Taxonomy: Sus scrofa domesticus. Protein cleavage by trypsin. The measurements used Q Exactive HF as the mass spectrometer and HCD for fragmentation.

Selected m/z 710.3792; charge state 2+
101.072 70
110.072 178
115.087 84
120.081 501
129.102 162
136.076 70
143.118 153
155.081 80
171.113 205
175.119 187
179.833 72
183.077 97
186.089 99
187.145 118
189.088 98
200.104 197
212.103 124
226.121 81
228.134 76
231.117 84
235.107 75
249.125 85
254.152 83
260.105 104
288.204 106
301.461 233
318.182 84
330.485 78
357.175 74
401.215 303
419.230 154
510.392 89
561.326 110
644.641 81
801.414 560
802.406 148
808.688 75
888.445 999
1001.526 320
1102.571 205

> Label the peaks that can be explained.
y1 +R = 175.119 | y2 +I = 288.204 | y7 = 801.414 | y7++ = 401.215 | y8 +S = 888.445 | y9 +I = 1001.526 | y10 +T = 1102.571 | b2 +GL = 171.113 | b3 +F = 318.182 | b4 +T = 419.230 | a2 = 143.118 | internal FT = 249.125 | Imm-F = 120.081

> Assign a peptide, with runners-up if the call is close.
GLFTISPETGEIR (prob. 0.99)

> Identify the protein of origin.
Protocadherin 1 (PCDH1, A0A8D0W3W5), residues 730 to 742; it is shared, with other genes numbering 10.

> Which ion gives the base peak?
Peak at m/z 888.445, assigned y8: the last 8 residues (SPETGEIR), charge 1+.

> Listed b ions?
b2, b3 and b4.

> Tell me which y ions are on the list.
y1, y2, y7, y8, y9 and y10.